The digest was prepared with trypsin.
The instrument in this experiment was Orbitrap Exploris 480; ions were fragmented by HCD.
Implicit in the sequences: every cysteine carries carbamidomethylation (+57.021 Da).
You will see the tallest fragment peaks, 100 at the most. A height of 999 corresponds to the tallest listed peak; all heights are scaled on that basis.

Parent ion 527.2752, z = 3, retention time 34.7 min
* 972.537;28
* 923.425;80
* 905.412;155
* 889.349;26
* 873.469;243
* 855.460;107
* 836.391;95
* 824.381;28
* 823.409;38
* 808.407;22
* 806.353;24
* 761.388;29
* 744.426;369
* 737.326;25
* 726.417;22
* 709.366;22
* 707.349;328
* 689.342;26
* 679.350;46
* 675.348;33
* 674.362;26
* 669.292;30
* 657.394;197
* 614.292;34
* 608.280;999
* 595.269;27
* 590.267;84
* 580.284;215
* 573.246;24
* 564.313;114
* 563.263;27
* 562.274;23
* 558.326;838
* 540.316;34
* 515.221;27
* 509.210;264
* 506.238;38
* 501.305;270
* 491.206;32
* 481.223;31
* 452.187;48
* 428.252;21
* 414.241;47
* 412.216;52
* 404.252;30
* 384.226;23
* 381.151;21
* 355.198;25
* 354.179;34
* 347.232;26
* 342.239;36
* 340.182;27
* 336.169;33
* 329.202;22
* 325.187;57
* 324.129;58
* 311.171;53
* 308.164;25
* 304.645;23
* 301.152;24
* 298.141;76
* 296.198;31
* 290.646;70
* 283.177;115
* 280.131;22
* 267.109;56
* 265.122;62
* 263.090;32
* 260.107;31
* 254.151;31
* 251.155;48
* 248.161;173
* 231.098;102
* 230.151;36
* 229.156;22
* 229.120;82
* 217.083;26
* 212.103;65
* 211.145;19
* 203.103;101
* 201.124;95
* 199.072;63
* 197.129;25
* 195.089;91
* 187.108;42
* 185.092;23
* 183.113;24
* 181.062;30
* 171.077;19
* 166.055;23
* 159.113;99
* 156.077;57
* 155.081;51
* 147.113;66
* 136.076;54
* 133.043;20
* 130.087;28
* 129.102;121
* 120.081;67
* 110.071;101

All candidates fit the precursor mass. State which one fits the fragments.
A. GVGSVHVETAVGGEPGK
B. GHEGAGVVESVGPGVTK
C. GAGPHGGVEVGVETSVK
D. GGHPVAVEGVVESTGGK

B fits best. How many b and y ions match? 2 for A, 23 for B, 1 for C and 1 for D.

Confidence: 99%
Annotated peaks: imm H 110.07 | y1-H2O 129.10 | y1-NH3 130.09 | y1 147.11 | internal-GP 155.08 | internal-SV-CO 159.11 | internal-VT-H2O 183.11 | internal-SV 187.11 | b2 195.09 | internal-ES-H2O 199.07 | internal-VT 201.12 | internal-GPG 212.10 | internal-ES 217.08 | internal-VE 229.12 | y2-H2O 230.15 | y2 248.16 | y5++ 251.16 | internal-VGP 254.15 | internal-HE 267.11 | b7++ 304.65 | internal-VGPG 311.17 | b3 324.13 | y7++ 329.20 | y3 347.23 | b8++ 354.18 | internal-PGVT 355.20 | b4 381.15 | y4 404.25 | b5 452.19 | b6-H2O 491.21 | y5 501.31 | b6 509.21 | y6-H2O 540.32 | y6 558.33 | a7 580.28 | b7-H2O 590.27 | b7 608.28 | y7 657.39 | a8 679.35 | b8-H2O 689.34 | b8 707.35 | y8-H2O 726.42 | y8 744.43 | b9 836.39 | y9-H2O 855.46 | y9 873.47 | b10-H2O 905.41 | b10 923.43 | y10 972.54